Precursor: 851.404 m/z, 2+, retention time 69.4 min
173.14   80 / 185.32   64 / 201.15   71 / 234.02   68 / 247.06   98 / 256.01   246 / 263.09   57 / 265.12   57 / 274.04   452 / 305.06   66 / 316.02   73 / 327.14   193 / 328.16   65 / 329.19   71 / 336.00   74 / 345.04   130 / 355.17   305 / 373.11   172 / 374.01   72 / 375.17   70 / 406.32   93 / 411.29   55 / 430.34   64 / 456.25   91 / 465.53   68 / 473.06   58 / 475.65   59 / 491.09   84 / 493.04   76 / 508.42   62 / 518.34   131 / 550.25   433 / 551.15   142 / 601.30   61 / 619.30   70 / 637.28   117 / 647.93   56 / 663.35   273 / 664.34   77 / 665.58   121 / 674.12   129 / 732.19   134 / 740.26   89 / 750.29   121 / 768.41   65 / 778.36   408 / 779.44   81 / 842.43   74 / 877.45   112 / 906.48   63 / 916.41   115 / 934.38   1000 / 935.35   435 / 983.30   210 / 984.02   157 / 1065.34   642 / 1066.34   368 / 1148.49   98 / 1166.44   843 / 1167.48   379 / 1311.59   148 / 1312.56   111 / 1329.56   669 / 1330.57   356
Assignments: 234.02 y(2) +SK; 305.06 y(3) +A; 406.32 y(4) +T; 550.25 y(6) +GS; 663.35 y(7) +I; 778.36 y(8) +D; 877.45 y(9) +V; 934.38 y(10) +G; 1065.34 y(11) +M; 1166.44 y(12) +T; 1329.56 y(13) +Y; 665.58 y(13)^2; 173.14 b(2) +GD; 274.04 b(3) +T; 373.11 b(4) +V; 637.28 b(6) +YT; 768.41 b(7) +M; 430.34 y(9)-18^2; 916.41 y(10)-18; 1148.49 y(12)-18; 1311.59 y(13)-18; 256.01 b(3)-18; 355.17 b(4)-18; 619.30 b(6)-18; 750.29 b(7)-18; 906.48 b(9)-18; 345.04 a(4); 740.26 a(7); 842.43 prec-18^2; 551.15 y(6) 13C; 664.34 y(7) 13C; 779.44 y(8) 13C; 935.35 y(10) 13C; 1066.34 y(11) 13C; 1167.48 y(12) 13C; 1330.57 y(13) 13C
Assignment: GDTVYTMGVDIGSTASK (very strong, 99%)
PTMs: none
Matched intensity: 78%
Protein match: (R)-2-hydroxyglutaryl-CoA dehydratase activator (hgdC, D6GTN4)
Position in protein: 2-18
Taxon: Filifactor alocis
Stretches of unproven order: G1-D2, G12-S13, S16-K17

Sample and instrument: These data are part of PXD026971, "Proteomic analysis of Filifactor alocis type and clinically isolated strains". Material from Filifactor alocis was analysed. Sample details: material: cells; medium: fastidious anaerobe agar; time: 3 days; extract: tryptic digest (PreOmics iST). Protease used: trypsin. Instrument = Orbitrap Fusion; fragmentation = HCD. Fragment masses are of low resolution, good to about 0.5 m/z.